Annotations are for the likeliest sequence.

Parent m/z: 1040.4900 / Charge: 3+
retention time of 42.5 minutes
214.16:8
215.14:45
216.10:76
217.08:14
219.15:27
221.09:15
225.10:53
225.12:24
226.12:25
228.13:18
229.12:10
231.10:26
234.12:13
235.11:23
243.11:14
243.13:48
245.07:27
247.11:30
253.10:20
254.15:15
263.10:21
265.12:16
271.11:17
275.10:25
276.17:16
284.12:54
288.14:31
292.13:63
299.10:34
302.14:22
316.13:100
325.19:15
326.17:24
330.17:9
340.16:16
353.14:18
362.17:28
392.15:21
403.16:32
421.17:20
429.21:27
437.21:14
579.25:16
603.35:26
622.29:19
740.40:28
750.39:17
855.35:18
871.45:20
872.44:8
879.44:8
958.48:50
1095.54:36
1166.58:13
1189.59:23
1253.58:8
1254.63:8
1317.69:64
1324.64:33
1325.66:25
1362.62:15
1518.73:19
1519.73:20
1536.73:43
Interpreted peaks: y5 at 603.35, y6 at 740.40, y7 at 871.45, y8 at 958.48, y9 at 1095.54, y10 at 1166.58, y12 at 1324.64, y14 at 1536.73, b2 at 316.13, b3 at 429.21, y14-H2O at 1518.73, a2 at 288.14, GVP internal at 254.15, PDA internal at 284.12, AYG internal at 292.13, TEA internal at 302.14, EYQ-H2O internal at 403.16, EYQ internal at 421.17, PDASAH internal at 579.25, y14-H2O+i at 1519.73
Putative IDs:
1) WELEYQLTEAYGVPDASAHSMHTVLDR selected as M+1 - 85%
2) WELEYQ[Deamidated]LTEAYGVPDASAHSMHTVLDR - 5%
The 1 Da shift has two readings: isotope or deamidation.
Calculated monoisotopic mass: 3117.4502 Da
Share of listed intensity explained: 40%
From protein: Acid sphingomyelinase-like phosphodiesterase 3b (SMPDL3B, Q92485)
Taxon: Homo sapiens
Order not shown by the fragments: W1-E2, E4-V13, P14-D15, A16-S17, T23-R27

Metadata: Sampled organism(s): Homo sapiens. Conditions of this sample: material: urinary exosomes. The enzyme used for digestion was trypsin. For these spectra the fragmentation method was HCD.